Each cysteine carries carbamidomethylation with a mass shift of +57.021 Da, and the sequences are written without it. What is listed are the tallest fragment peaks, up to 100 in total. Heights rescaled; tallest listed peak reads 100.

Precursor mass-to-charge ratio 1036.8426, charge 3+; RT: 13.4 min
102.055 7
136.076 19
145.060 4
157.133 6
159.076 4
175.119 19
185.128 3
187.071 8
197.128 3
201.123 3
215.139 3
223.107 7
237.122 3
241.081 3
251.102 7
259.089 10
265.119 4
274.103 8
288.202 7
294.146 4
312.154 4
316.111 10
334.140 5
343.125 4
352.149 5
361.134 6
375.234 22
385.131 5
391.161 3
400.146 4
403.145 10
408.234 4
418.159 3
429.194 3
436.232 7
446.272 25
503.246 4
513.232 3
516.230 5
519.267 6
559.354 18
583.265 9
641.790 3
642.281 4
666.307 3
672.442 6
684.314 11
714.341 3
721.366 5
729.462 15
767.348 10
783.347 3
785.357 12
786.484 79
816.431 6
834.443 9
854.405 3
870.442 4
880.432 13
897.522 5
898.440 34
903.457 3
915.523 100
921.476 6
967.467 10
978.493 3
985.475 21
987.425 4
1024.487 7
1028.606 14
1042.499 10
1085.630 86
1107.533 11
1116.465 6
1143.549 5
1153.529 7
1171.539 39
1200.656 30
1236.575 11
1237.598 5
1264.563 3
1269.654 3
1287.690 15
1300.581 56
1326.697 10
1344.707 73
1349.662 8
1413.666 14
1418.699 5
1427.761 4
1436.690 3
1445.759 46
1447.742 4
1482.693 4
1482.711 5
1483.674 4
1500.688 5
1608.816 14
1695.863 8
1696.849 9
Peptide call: ALGGHM(+15.99)TTLSGEEISYTGSDGIEGGLLASIR (confidence 99%)
Precursor mass error: -0.7 ppm; Share of listed intensity explained: 89%; Stretches of unproven order: A1-L2, G3-H5
Assigned peaks:
915.52: y9
1085.63: y11
786.48: y8
1344.71: y14
1300.58: b13
1445.76: y15
1171.54: b12
898.44: b9
1200.66: y12
446.27: y4
375.23: y3
985.48: b10
175.12: y1
136.08: immonium Y
559.35: y5
1287.69: y13
729.46: y7
1413.67: b14
1608.82: y16
1028.61: y10
880.43: b9-H2O
785.36: b8
684.31: b7
1236.58: b13-CH4SO
1326.70: y14-H2O
967.47: b10-H2O
403.15: internal SGEE
1042.50: b11
767.35: b8-H2O
316.11: internal GEE
583.27: b6
834.44: b9-CH4SO
1349.66: b14-CH4SO
274.10: internal SGE
187.07: internal GE
1695.86: y17
436.23: b5
288.20: y2
223.11: internal SY-CO
1024.49: b11-H2O
102.06: immonium E
251.10: internal SY
1153.53: b12-H2O
157.13: a2
672.44: y6
519.27: b6-CH4SO
361.13: internal TGSD
921.48: b10-CH4SO
1143.55: a12
897.52: y9-H2O
1500.69: b15
352.15: internal SYT
721.37: b8-CH4SO
334.14: internal SYT-H2O
408.23: a5
1427.76: y15-H2O
159.08: internal TG
1482.69: b15-H2O
145.06: internal SG
265.12: internal YT
641.79: b13-H2O++
185.13: b2
666.31: b7-H2O
197.13: internal TL-H2O
201.12: internal LS
237.12: internal YT-CO
429.19: internal GEEI
215.14: internal TL
1436.69: b15-CH4SO
978.49: b11-CH4SO

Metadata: Enzyme used for proteolysis: trypsin. Spectrometer: Orbitrap Fusion Lumos.